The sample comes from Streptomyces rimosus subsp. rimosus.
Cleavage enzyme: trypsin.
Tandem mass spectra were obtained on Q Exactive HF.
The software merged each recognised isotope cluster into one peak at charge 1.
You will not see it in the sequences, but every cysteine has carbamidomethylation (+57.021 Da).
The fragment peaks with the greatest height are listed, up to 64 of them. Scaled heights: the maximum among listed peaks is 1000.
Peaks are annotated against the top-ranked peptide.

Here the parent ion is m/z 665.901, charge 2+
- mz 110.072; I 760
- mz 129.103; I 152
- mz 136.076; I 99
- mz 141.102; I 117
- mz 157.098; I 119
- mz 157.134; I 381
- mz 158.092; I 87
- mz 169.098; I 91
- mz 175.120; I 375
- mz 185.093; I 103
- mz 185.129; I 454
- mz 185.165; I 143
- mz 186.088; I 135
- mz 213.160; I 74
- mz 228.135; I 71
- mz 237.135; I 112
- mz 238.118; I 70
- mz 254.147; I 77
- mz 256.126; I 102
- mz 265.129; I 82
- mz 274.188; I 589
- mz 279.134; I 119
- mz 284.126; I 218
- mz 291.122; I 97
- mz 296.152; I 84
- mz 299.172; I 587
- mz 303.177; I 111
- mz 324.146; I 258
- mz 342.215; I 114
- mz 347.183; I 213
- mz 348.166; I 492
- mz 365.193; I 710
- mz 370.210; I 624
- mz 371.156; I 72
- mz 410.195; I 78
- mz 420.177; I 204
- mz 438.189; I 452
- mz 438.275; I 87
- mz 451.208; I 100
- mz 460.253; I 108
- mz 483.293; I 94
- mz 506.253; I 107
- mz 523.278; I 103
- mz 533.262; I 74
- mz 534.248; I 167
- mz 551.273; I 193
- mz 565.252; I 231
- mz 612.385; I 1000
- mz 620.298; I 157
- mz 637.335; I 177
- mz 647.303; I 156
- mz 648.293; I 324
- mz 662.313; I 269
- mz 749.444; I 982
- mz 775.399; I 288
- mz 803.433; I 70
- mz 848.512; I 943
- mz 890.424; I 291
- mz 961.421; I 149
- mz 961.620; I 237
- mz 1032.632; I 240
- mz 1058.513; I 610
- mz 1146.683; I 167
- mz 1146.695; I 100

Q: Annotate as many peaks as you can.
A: 612.385: y6; 749.444: y7; 848.512: y8; 110.072: Imm-H; 370.210: b4; 299.172: b3; 185.129: b2; 157.134: a2; 175.120: y1; 1032.632: y10; 1146.683: y11; 129.103: int(VG-28); 185.165: int(IV-28); 186.088: int(NA); 157.098: int(VG); 342.215: a4; 237.135: int(VH); 303.177: y3; 483.293: b5; 158.092: y1-17; 438.275: int(PLVGA); 213.160: int(IV); 228.135: int(LN)

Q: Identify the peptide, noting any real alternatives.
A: {"ALNAIVHPLVGAR": 0.99}